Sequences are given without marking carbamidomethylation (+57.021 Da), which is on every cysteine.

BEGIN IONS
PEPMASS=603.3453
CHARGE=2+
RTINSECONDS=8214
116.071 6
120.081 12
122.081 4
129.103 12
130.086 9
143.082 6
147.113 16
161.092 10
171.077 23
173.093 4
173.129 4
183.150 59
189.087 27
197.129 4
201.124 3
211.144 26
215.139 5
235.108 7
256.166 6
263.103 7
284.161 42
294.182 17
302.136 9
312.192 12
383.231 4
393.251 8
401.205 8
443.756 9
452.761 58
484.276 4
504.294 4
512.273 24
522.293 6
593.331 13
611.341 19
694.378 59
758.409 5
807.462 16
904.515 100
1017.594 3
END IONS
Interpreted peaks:
147.113: y1
294.182: y2
393.251: y3
522.293: y4
593.331: y5
694.378: y6
807.462: y7
904.515: y8
452.761: y8++
1017.594: y9
189.087: b2
129.103: y1-H2O
130.086: y1-NH3
443.756: y8-H2O++
171.077: b2-H2O
284.161: b3-H2O
161.092: a2
173.093: int(TA)
183.150: int(IP-CO)
197.129: int(TI-H2O)
211.144: int(IP)
215.139: int(TI)
302.136: int(TAE)
312.192: int(TIP)
383.231: int(PITA)
401.205: int(TAEV)
512.273: int(PITAE)
611.341: int(PITAEV)
120.081: immonium F
Rank 1: STIPITAEVFK
Match confidence: 0.99
PTMs: none
Molecular formula: C56H92N12O17
Precursor error: +4.7 ppm
Bonds covered: 9 of 10
Precursor neutral mass: 1204.676 Da
Order not fixed by the main ion series: S1-T2

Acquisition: The analysed material came from Homo sapiens. The sample: method: Q Exactive, LC-MS/MS. The peptide ions were fragmented by HCD.